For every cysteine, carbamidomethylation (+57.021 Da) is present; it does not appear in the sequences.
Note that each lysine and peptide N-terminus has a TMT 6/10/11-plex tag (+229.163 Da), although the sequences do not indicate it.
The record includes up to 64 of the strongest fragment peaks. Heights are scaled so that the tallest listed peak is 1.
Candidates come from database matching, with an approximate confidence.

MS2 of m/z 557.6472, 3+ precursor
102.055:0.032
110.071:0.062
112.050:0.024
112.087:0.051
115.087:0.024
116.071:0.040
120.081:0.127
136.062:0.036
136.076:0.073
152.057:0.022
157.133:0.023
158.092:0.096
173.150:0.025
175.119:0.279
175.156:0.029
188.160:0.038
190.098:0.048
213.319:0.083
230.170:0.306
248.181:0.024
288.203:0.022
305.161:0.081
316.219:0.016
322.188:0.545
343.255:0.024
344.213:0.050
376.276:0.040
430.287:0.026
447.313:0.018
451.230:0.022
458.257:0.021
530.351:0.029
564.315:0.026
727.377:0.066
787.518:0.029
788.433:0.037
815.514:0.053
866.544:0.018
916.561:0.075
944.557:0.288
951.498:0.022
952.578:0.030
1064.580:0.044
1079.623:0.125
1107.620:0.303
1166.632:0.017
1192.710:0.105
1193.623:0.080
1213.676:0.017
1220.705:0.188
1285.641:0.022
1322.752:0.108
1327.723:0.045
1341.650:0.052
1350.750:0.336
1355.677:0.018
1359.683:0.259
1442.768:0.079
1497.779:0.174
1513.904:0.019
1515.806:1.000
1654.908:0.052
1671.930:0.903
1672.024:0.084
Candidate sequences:
1. NNKEYLEFR [99%]
Mods: only the fixed ones; Molecular formula: C70[13C]8H121N17[15N]2O21; Calculated monoisotopic mass: 1669.9194 Da; Explained intensity: 43%; Bond coverage: 8 of 8; Protein match: Protein NipSnap homolog 1 (NIPSNAP1, Q9BPW8); Residues: 144-152; Measured neutral mass: 1669.920 Da; Stretches of unproven order: none
Peaks accounted for:
102.055:0.032 "immonium E"
110.071:0.062 "?"
112.050:0.024 "?"
112.087:0.051 "immonium R-NH3"
115.087:0.024 "?"
116.071:0.040 "?"
120.081:0.127 "immonium F"
136.062:0.036 "?"
136.076:0.073 "immonium Y"
152.057:0.022 "?"
157.133:0.023 "?"
158.092:0.096 "y1-NH3"
173.150:0.025 "?"
175.119:0.279 "y1"
175.156:0.029 "?"
188.160:0.038 "?"
190.098:0.048 "?"
213.319:0.083 "?"
230.170:0.306 "intact tag"
248.181:0.024 "?"
288.203:0.022 "?"
305.161:0.081 "y2-NH3"
316.219:0.016 "a1"
322.188:0.545 "y2"
343.255:0.024 "?"
344.213:0.050 "b1"
376.276:0.040 "?"
430.287:0.026 "?"
447.313:0.018 "?"
451.230:0.022 "y3"
458.257:0.021 "b2"
530.351:0.029 "?"
564.315:0.026 "y4"
727.377:0.066 "y5"
787.518:0.029 "a3"
788.433:0.037 "?"
815.514:0.053 "b3"
866.544:0.018 "?"
916.561:0.075 "a4"
944.557:0.288 "b4"
951.498:0.022 "?"
952.578:0.030 "?"
1064.580:0.044 "?"
1079.623:0.125 "a5"
1107.620:0.303 "b5"
1166.632:0.017 "?"
1192.710:0.105 "a6"
1193.623:0.080 "?"
1213.676:0.017 "y7"
1220.705:0.188 "b6"
1285.641:0.022 "?"
1322.752:0.108 "?"
1327.723:0.045 "y8"
1341.650:0.052 "?"
1350.750:0.336 "?"
1355.677:0.018 "?"
1359.683:0.259 "?"
1442.768:0.079 "?"
1497.779:0.174 "?"
1513.904:0.019 "?"
1515.806:1.000 "?"
1654.908:0.052 "?"
1671.930:0.903 "?"
1672.024:0.084 "?"

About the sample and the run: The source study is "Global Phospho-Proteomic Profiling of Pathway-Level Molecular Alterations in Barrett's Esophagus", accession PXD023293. Organism(s): Homo sapiens. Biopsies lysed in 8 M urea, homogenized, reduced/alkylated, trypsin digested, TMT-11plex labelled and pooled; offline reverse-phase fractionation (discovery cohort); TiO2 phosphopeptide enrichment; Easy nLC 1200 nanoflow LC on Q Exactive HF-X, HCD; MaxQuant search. Conditions of this sample: material: esophageal biopsy; multiplexed: Barrett's esophagus, paired adjacent normal and non-Barrett's control biopsies. Proteins were proteolysed with trypsin. Instrument for these spectra: Q Exactive HF-X. Fragments with a clear isotope pattern were recalculated as singly charged ions.